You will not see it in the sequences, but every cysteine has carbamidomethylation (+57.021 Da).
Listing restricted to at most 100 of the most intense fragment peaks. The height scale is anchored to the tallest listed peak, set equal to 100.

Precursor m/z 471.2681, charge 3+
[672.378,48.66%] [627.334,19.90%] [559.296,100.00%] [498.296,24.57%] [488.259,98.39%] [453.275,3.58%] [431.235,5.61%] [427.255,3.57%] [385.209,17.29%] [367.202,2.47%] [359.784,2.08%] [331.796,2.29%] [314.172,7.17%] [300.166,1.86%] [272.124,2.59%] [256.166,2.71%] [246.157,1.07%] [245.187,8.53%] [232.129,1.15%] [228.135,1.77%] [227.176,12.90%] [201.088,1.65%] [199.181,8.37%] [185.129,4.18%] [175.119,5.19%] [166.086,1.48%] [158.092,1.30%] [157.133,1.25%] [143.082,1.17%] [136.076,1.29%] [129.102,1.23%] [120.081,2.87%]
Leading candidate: LAAEILELAGNAAR [secure]
Formula: C61H106N18O20; Error: -0.4 ppm; Bond coverage: 10 of 13; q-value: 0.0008; From protein: Core histone macro-H2A.2 (MACROH2A2, Q9P0M6); Organism: Homo sapiens; Cleavage: one end was not made by the enzyme
Fragment annotation: 559.296 -> y6; 488.259 -> y5; 672.378 -> y7; 498.296 -> b5; 385.209 -> b4; 227.176 -> internal IL; 199.181 -> internal IL-28; 314.172 -> internal AEI; 431.235 -> y4; 175.119 -> y1; 185.129 -> b2; 427.255 -> internal AEIL; 256.166 -> b3; 272.124 -> internal AAE; 367.202 -> b4-18; 300.166 -> y3-17; 201.088 -> internal AE; 158.092 -> y1-17; 157.133 -> a2; 143.082 -> internal AA; 246.157 -> y2

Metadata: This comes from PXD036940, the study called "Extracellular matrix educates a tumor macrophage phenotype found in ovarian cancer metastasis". The sample derives from Homo sapiens. Sample details: clinical group: ovarian cancer metastasis; extract: ECM enrichment, urea solubilization, trypsin digest. Digestion: trypsin. Instrument for these spectra: Q Exactive.